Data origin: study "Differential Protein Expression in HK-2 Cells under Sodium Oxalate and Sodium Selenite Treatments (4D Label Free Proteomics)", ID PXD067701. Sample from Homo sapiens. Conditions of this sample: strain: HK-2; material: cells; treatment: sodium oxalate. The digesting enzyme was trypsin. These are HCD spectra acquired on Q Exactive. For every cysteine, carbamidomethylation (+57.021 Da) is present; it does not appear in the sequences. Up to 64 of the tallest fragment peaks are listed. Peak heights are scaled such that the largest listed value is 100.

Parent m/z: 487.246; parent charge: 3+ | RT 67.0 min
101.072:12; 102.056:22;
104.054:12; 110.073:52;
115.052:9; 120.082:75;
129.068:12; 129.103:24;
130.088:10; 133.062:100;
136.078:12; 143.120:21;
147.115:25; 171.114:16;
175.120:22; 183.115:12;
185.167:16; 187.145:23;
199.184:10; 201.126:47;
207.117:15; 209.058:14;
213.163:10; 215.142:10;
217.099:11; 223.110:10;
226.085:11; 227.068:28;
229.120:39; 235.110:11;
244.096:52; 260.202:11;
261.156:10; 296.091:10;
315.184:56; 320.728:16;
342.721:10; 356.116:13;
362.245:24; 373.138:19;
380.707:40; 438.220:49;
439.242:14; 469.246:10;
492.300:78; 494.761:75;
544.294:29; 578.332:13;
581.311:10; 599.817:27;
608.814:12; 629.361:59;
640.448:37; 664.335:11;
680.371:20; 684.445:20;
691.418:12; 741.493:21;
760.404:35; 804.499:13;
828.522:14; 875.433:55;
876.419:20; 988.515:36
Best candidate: DQEVLDMHGFLR
Confidence: 99%
Other possibilities: none found
Modified residues: none
Chemical formula: C63H98N18O20S
Share of listed intensity explained: 61%
Bonds covered: 8 of 11
Taxon: Homo sapiens
Termini: one end was not made by the enzyme
Residues the ladder does not order: D1-Q2, G9-L11
Annotated peaks:
101.072:12 = immonium Q; 102.056:22 = immonium E;
104.054:12 = immonium M; 110.073:52 = immonium H;
115.052:9 = none; 120.082:75 = immonium F;
129.068:12 = none; 129.103:24 = none;
130.088:10 = none; 133.062:100 = none;
136.078:12 = none; 143.120:21 = none;
147.115:25 = none; 171.114:16 = none;
175.120:22 = y1; 183.115:12 = none;
185.167:16 = internal VL-28; 187.145:23 = none;
199.184:10 = none; 201.126:47 = internal EV-28;
207.117:15 = none; 209.058:14 = none;
213.163:10 = internal VL; 215.142:10 = none;
217.099:11 = none; 223.110:10 = none;
226.085:11 = b2-18; 227.068:28 = b2-17;
229.120:39 = internal EV; 235.110:11 = none;
244.096:52 = b2; 260.202:11 = none;
261.156:10 = none; 296.091:10 = none;
315.184:56 = y5^2; 320.728:16 = none;
342.721:10 = none; 356.116:13 = b3-17;
362.245:24 = none; 373.138:19 = b3;
380.707:40 = y6^2; 438.220:49 = y7^2;
439.242:14 = none; 469.246:10 = none;
492.300:78 = y4; 494.761:75 = y8^2;
544.294:29 = y9^2; 578.332:13 = none;
581.311:10 = none; 599.817:27 = y10-18^2;
608.814:12 = y10^2; 629.361:59 = y5;
640.448:37 = none; 664.335:11 = y11-17^2;
680.371:20 = none; 684.445:20 = none;
691.418:12 = none; 741.493:21 = none;
760.404:35 = y6; 804.499:13 = none;
828.522:14 = none; 875.433:55 = y7;
876.419:20 = none; 988.515:36 = y8